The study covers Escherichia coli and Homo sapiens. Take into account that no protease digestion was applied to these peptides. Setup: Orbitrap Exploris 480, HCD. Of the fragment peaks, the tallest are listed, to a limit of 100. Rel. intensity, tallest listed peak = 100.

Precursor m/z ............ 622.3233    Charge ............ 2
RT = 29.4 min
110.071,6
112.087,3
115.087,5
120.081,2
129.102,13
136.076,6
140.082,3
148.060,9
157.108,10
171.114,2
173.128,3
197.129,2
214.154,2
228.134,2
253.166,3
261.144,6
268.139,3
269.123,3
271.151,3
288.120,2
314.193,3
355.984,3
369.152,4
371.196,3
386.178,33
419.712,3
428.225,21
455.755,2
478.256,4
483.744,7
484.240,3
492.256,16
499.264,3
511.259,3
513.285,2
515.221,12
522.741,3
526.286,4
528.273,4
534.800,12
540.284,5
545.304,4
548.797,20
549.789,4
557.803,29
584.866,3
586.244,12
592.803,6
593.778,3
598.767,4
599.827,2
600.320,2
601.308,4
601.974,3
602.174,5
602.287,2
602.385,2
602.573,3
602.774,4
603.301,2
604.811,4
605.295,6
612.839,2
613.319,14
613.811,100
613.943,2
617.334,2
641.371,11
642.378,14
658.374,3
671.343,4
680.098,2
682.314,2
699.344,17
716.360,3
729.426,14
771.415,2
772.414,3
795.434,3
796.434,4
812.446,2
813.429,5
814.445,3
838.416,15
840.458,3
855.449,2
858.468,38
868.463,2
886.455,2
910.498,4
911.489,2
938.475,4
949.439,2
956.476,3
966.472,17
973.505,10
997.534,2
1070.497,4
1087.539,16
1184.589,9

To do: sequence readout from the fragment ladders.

Taking the precursor at m/z 622.3233 with its charge of 2+, we get a neutral mass of 1242.632 Da.

y series, reading in from the C-terminus, initial value water plus a proton (19.018):
y1 148.060: +129.042 = E
y2 261.144: +113.084 = L/I
y4 545.304: +284.160 = a mass that would fit Q + R
y6 729.426: +184.122 = a mass that would fit A + L/I
y7 858.468: +129.042 = E
y9 1087.539: +229.071 = a mass that would fit D + N
Last y ion to MH+: 156.10 = R

With a proton (1.007) as the starting point, the b ladder from the N-terminus reads:
b2 271.151: +270.144 = a mass that would fit N + R
b3 386.178: +115.027 = D
b4 515.221: +129.043 = E
b6 699.344: +184.123 = a mass that would fit A + L/I
b7 855.449: +156.105 = R
Step from the last b ion to MH+ less water: 370.18 = a gap, left open

The complement of y 1087.539 lies 114.04 from b 271.151: N
The complement of y 261.144 lies 128.05 from b 855.449: Q

From these steps alone: RNDE<184.123>RQLE. Any L could be I.

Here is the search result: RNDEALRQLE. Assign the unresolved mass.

- AL: calculated 184.121, observed 184.123
Peptide mass: 1242.632 Da (calculated).

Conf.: 99%
Matched peaks:
p-NH3 2+: 613.81
y7: 858.47
b3: 386.18
b7 2+: 428.23
b9 2+: 548.80
b6: 699.34
b8-NH3: 966.47
y9: 1087.54
b8 2+: 492.26
b7-NH3: 838.42
p-H2O 2+: 613.32
y6: 729.43
b4: 515.22
y1: 148.06
b8-NH3 2+: 483.74
y2: 261.14
b9-NH3 2+: 540.28
a6: 671.34
y4: 545.30
b3-NH3: 369.15
y4-NH3: 528.27
b2: 271.15
b7-NH3 2+: 419.71
y7-H2O: 840.46
immonium R-NH3: 112.09
y3-H2O: 371.20
y8-NH3: 956.48
b7: 855.45
b6-NH3: 682.31